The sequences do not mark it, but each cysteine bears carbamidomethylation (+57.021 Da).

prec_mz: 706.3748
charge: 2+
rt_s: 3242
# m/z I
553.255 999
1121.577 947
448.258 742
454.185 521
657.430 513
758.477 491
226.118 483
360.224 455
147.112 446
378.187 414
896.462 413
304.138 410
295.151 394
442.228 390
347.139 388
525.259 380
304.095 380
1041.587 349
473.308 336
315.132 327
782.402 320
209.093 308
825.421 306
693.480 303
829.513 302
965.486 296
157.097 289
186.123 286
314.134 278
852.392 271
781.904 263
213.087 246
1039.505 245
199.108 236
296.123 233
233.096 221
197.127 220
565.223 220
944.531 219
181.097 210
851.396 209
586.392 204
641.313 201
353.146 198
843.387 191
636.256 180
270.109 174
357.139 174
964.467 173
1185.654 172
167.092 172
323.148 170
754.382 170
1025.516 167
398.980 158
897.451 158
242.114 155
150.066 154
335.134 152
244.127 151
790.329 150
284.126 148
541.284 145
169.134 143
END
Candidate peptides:
  EPSGPDATAILNVK (prob. 99%)
PTMs: none | Molecular formula: C61H102N16O22 | Calculated monoisotopic mass: 1410.7355 Da | Cleavages seen: 10 of 13 | Source protein: Fraser extracellular matrix complex subunit 1 (FRAS1, F1N740) | Organism: Bos taurus | Stretches of unproven order: E1-P2, P5-D6, N12-V13
Ion assignments:
y6+: 657.430
y7+: 758.477
int ATA-H2O: 226.118
y3+: 360.224
y1+: 147.112
y10+: 1041.587
y4+: 473.308
b2-H2O+: 209.093
y8+: 829.513
b3+: 314.134
a2+: 199.108
b3-H2O+: 296.123
b6-H2O+: 565.223
y5+: 586.392
b4-H2O+: 353.146
b7-H2O+: 636.256
int GPD: 270.109
int SGPD: 357.139
y12+: 1185.654
int PSG: 242.114
int ATA: 244.127
int PDA: 284.126

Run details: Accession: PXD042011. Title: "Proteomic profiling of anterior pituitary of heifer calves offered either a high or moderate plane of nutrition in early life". Species of origin: Bos taurus. Peptides were generated by digestion with trypsin. Fragmentation was carried out by HCD, with Q Exactive HF as the instrument.